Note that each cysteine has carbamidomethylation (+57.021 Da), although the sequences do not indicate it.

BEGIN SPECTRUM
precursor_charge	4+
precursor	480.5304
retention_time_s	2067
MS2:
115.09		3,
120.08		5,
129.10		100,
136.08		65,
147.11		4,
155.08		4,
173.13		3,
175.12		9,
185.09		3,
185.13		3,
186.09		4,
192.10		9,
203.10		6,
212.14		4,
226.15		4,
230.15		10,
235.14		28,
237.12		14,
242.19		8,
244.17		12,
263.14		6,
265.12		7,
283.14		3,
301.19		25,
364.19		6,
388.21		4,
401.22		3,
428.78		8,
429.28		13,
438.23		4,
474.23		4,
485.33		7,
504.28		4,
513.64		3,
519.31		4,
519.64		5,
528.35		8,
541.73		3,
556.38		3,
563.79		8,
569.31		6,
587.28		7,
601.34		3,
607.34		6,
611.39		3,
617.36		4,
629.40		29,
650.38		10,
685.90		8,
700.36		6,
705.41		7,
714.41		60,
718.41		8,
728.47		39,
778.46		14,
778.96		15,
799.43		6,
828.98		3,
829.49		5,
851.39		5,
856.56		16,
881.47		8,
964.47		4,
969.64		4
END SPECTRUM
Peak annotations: 147.11 y1, 244.17 y2, 301.19 y3, 429.28 y4, 528.35 y5, 629.40 y6, 728.47 y7, 856.56 y8, 428.78 y8(2+), 969.64 y9, 485.33 y9(2+), 650.38 y13(2+), 685.90 y14(2+), 714.41 y15(2+), 778.46 y16(2+), 519.31 y16(3+), 828.98 y17(2+), 607.34 y18(3+), 263.14 b2, 364.19 b3, 129.10 y1-H2O, 226.15 y2-H2O, 611.39 y6-H2O, 705.41 y15-H2O(2+), 235.14 a2, 155.08 GP internal, 186.09 GAG internal, 212.14 TK-H2O internal, 230.15 TK internal, 237.12 YT-CO internal, 242.19 LK internal, 265.12 YT internal, 136.08 immonium Y, 519.64 y16(3+) 13C, 778.96 y16(2+) 13C, 829.49 y17(2+) 13C
Proposed sequence: VYTKGAGSGELKVTVKGPK
Conf.: 0.99
Formula: C86H147N23O26
Calculated monoisotopic mass: 1918.0888 Da
Precursor error: +1.9 ppm
Matched intensity: 80%
Bond coverage: 15 of 18
Protein match: Filamin-A (FLNA, P21333)

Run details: The sample comes from Homo sapiens. The sample: clinical group: histologically normal; time: adult; material: gallbladder; extract: basic reversed-phase peptide fractionation; method: basic reversed-phase fractionation, LTQ Orbitrap Elite; fraction: 07. enzyme=trypsin. Fragmentation technique: HCD.